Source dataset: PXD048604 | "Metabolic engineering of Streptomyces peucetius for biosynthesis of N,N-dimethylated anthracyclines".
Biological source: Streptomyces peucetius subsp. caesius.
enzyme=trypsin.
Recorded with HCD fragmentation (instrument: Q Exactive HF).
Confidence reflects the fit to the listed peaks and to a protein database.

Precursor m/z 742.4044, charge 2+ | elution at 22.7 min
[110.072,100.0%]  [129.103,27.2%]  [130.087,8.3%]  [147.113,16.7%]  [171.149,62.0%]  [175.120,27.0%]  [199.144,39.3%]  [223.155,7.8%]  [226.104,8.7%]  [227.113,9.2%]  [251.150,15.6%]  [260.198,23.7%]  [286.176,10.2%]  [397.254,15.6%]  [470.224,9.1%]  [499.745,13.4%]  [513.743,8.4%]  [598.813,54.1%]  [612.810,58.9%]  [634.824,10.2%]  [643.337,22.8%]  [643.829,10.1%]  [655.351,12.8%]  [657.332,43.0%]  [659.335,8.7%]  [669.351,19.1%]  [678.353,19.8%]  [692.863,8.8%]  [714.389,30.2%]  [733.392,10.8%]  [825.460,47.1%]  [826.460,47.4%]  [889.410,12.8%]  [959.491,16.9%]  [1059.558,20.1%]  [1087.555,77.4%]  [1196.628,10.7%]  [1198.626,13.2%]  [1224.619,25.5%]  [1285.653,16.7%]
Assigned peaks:
y1 +K	147.11
y2 +L	260.20
y3 +H	397.25
y9	1198.63
y10 +S	1285.65
y10^2+	643.34
y11^2+ +V	692.86
b2 +VV	199.14
b3 +S	286.18
b8	959.49
b9 +Q	1087.56
b10 +H	1224.62
b10^2+	612.81
b11^2+ +L	669.35
y1-18	129.10
y1-17	130.09
y10-17^2+	634.82
a2	171.15
a9	1059.56
p-18^2+	733.39
int HL-28	223.16
int HL	251.15
immonium H	110.07
Peptide candidates:
1. VVSPERYQQHLK (0.99)
Mods: none | Molecular formula: C66H106N20O19 | Theoretical neutral mass: 1482.7943 Da | Mass error: -0.0 ppm | Explained intensity: 63% | Cleavages seen: 7 of 11 | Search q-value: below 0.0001 | From protein: cytochrome-c oxidase (coxB, A0ABY6I3Y4) | Protein's organism: Streptomyces peucetius | Observed mass: 1482.794 Da | Order taken from the database: P4-Q8